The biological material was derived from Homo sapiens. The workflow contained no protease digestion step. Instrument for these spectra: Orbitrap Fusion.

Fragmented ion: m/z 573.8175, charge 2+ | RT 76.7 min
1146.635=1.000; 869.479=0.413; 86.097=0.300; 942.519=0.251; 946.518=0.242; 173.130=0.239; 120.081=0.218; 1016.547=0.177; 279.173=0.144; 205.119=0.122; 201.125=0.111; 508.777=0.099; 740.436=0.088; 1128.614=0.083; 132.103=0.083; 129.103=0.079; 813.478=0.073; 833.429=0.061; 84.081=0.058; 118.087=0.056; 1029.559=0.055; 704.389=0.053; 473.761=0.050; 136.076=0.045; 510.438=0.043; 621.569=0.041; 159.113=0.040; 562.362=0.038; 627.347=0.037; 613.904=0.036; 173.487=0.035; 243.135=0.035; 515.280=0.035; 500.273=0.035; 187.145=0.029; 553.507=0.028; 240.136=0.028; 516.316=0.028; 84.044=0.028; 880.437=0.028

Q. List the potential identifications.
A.
1. SLLEKELESV, probability 99%

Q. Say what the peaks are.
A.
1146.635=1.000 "precursor"; 869.479=0.413 "unknown"; 86.097=0.300 "Imm-L/I"; 942.519=0.251 "b8"; 946.518=0.242 "y8"; 173.130=0.239 "a2"; 120.081=0.218 "unknown"; 1016.547=0.177 "unknown"; 279.173=0.144 "unknown"; 205.119=0.122 "y2"; 201.125=0.111 "b2"; 508.777=0.099 "unknown"; 740.436=0.088 "unknown"; 1128.614=0.083 "unknown"; 132.103=0.083 "unknown"; 129.103=0.079 "unknown"; 813.478=0.073 "b7"; 833.429=0.061 "y7"; 84.081=0.058 "Imm-K-NH3"; 118.087=0.056 "y1"; 1029.559=0.055 "b9"; 704.389=0.053 "y6"; 473.761=0.050 "y8++"; 136.076=0.045 "unknown"; 510.438=0.043 "unknown"; 621.569=0.041 "unknown"; 159.113=0.040 "unknown"; 562.362=0.038 "unknown"; 627.347=0.037 "unknown"; 613.904=0.036 "unknown"; 173.487=0.035 "unknown"; 243.135=0.035 "unknown"; 515.280=0.035 "b9++"; 500.273=0.035 "int. LEKE"; 187.145=0.029 "unknown"; 553.507=0.028 "unknown"; 240.136=0.028 "unknown"; 516.316=0.028 "unknown"; 84.044=0.028 "Imm-E-H2O"; 880.437=0.028 "unknown"
Apparently also in the isolation window: KLQQELEFL (2+), giving y1 132.10, y2 279.17, b5 627.35, b6 740.44, b7 869.48, b8 1016.55